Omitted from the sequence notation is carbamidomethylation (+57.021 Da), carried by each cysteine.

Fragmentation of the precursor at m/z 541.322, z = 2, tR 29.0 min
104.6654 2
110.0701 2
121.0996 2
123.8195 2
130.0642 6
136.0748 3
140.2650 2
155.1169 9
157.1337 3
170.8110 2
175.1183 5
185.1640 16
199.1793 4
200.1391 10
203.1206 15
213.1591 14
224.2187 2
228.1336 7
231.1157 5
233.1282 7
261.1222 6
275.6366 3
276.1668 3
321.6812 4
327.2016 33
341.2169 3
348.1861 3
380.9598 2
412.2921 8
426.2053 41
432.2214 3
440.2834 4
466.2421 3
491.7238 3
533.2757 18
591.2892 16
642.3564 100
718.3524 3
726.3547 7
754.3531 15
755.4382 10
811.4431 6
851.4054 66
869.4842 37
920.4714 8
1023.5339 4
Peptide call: VLNIPLREQ
Confidence in the match: 0.95
Modified residues: none
Theoretical neutral mass: 1080.6291 Da
Share of listed intensity explained: 48%
Specificity: one end was not made by the enzyme
Residues whose order the peaks leave open: V1-L2, P5-L6, R7-Q9
Fragment assignments:
185.1640,a2
200.1391,internal LN-CO
213.1591,b2
228.1336,internal LN
321.6812,y5^2
327.2016,b3
341.2169,internal LNI
412.2921,a4
432.2214,y3
440.2834,b4
642.3564,y5
755.4382,y6
869.4842,y7

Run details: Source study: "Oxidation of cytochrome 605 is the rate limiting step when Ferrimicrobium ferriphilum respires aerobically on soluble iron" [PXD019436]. Sample species: Ferrimicrobium acidiphilum DSM 19497. Experimental condition: strain: DSM 19497; material: cells. Enzyme used for proteolysis: trypsin. Fragment spectra were generated by HCD and measured on Orbitrap Fusion.